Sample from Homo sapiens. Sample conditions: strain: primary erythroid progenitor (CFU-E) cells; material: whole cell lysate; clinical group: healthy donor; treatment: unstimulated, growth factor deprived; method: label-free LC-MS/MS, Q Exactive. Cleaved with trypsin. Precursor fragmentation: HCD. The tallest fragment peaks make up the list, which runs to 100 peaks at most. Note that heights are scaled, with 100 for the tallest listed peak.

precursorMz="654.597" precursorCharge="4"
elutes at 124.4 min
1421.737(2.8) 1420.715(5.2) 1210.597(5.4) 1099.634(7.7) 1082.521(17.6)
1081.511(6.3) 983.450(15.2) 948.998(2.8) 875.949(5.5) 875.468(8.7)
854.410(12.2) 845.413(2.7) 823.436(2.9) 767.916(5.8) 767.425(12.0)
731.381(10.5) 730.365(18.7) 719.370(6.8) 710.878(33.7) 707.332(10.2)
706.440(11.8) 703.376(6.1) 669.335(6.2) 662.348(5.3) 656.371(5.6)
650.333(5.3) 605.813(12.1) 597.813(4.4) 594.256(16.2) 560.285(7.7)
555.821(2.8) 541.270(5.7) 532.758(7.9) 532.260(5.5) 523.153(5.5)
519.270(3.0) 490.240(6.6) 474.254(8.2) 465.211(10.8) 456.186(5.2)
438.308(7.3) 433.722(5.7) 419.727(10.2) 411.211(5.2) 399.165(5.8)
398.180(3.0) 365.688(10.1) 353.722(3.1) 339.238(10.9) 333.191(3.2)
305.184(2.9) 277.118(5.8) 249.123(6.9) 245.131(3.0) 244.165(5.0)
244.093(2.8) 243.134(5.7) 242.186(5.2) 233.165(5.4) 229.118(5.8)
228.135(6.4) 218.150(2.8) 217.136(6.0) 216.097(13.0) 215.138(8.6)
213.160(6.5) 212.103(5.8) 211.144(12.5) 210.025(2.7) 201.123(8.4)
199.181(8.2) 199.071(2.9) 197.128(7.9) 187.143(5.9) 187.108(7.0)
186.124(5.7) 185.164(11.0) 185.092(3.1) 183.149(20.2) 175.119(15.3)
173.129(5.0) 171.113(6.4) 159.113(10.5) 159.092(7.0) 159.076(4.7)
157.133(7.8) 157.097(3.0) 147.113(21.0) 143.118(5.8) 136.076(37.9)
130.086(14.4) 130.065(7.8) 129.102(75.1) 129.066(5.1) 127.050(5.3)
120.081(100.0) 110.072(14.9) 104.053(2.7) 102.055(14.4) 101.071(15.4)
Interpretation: KGKEFEFSQLPLKVEFLEC(+57.02)SAK as its M+1 isotope - 90%
Modified residues: carbamidomethylation on C19; Elemental formula: C120H188N28O35S; Monoisotopic mass: 2613.3513 Da; Bond coverage: 16 of 21; From protein: Signal recognition particle receptor subunit beta (SRPRB, Q9Y5M8); Taxon: Homo sapiens; Neutral mass: 2614.359 Da (M+1 peak); Residues whose order the peaks leave open: K1-G2, K3-E6, S8-Q9
Ions assigned: 101.07 = imm(Q) | 102.06 = imm(E) | 120.08 = imm(F) | 129.10 = y1-H2O | 130.09 = y1-NH3 | 147.11 = y1 | 186.12 = b2 | 201.12 = y2-NH3 | 218.15 = y2 | 305.18 = y3 | 339.24 = int. PLK | 433.72 = b7 2+ | 438.31 = int. PLKV | 465.21 = y4 | 474.25 = y12 3+ | 532.26 = b9-H2O 2+ | 532.76 = b9-NH3 2+ | 541.27 = b9 2+ | 594.26 = y5 | 597.81 = b10 2+ | 605.81 = y10 2+ | 662.35 = y11 2+ | 707.33 = y6 | 710.88 = y12 2+ | 719.37 = b6 | 767.43 = y13 2+ | 823.44 = b21 3+ | 854.41 = y7 | 983.45 = y8 | 1081.51 = b9 | 1082.52 = y9 | 1210.60 = y10